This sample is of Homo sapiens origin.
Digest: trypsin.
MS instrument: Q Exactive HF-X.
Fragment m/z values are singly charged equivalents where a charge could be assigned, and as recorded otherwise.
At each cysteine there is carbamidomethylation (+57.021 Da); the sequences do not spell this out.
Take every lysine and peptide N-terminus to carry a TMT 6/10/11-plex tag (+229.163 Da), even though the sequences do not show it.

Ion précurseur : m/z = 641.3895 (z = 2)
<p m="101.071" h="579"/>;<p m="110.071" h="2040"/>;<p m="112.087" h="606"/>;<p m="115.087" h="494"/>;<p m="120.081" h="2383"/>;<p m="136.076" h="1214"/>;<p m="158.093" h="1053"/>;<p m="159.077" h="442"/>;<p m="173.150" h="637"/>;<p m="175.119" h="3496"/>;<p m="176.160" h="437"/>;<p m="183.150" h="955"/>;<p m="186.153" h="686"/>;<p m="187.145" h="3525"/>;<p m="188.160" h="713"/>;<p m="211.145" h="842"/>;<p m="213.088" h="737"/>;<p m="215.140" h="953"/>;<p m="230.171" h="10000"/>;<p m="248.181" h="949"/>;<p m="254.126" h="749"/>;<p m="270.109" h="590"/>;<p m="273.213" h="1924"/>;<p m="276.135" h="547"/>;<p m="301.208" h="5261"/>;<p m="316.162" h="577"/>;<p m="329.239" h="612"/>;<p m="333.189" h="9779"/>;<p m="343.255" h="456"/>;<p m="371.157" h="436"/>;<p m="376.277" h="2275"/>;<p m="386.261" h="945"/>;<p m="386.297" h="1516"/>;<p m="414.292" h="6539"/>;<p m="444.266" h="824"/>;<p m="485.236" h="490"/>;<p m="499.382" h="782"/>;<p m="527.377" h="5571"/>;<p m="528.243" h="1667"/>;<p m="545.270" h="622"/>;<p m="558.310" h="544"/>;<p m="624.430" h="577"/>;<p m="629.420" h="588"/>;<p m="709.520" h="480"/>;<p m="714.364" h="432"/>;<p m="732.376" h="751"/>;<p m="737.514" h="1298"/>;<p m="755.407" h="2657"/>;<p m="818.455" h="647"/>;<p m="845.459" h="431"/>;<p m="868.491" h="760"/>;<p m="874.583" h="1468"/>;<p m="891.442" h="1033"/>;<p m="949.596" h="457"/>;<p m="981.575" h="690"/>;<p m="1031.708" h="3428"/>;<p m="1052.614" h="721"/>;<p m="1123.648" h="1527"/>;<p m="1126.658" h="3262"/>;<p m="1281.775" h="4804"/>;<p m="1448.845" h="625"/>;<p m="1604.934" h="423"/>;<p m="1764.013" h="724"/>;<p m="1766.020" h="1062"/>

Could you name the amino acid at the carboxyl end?
It is arginine (R).

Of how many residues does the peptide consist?
Its length is 10 residues.

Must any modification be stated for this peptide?
No reportable modification.

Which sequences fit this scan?
ALLPLPDGTR (99%)

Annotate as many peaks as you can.
112.087 [imm. R-NH3]; 158.093 [y1-NH3]; 159.077 [internal GT]; 175.119 [y1]; 183.150 [internal LP-CO]; 211.145 [internal LP]; 213.088 [internal PD]; 230.171 [cleaved tag]; 270.109 [internal PDG]; 273.213 [a1]; 301.208 [b1]; 316.162 [y3-NH3]; 333.189 [y3]; 371.157 [internal PDGT]; 386.297 [a2]; 414.292 [b2]; 499.382 [a3]; 527.377 [b3]; 528.243 [y5-NH3]; 545.270 [y5]; 624.430 [b4]; 709.520 [a5]; 737.514 [b5]; 755.407 [y7]; 868.491 [y8]; 949.596 [b7]; 981.575 [y9]; 1281.775 [p]

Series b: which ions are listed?
b1, b2, b3, b4, b5 and b7.

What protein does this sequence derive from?
Growth factor receptor-bound protein 14 (GRB14, Q14449), residues 49 to 58.

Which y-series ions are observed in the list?
y1, y3, y5, y7, y8 and y9.